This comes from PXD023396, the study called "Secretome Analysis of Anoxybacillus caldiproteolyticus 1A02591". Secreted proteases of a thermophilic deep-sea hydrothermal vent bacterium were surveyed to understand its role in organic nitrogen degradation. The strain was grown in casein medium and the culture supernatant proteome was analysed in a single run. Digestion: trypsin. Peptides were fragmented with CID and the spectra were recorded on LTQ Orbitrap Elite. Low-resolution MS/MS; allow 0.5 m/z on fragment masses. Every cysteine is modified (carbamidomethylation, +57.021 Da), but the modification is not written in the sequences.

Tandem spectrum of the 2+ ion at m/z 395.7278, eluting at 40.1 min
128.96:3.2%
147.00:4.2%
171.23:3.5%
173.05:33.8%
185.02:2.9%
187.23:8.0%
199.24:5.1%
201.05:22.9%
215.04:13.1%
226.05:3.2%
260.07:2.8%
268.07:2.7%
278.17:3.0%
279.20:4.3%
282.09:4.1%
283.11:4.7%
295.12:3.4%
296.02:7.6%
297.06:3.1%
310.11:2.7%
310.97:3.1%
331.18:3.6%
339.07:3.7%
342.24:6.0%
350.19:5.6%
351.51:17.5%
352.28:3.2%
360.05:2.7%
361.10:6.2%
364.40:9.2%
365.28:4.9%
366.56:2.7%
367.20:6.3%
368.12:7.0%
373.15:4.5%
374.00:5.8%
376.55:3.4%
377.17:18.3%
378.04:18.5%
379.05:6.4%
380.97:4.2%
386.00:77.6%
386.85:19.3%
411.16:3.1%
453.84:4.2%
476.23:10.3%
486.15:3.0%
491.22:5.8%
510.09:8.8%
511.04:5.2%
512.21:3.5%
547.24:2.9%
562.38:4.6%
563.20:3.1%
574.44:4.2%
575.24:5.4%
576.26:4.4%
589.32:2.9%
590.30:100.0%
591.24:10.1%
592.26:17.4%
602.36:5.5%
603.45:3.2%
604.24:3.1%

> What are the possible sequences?
* TVVNMVK	85%
* another sequence or form	15%

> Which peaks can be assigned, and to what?
  590.30 y5
  173.05 a2
  201.05 b2
  377.17 y3
  591.24 y5+i
  491.22 y4
  147.00 y1
  282.09 b3-18

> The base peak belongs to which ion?
m/z 590.30 is labelled y5, which refers to the last 5 residues (VNMVK), charge 1+.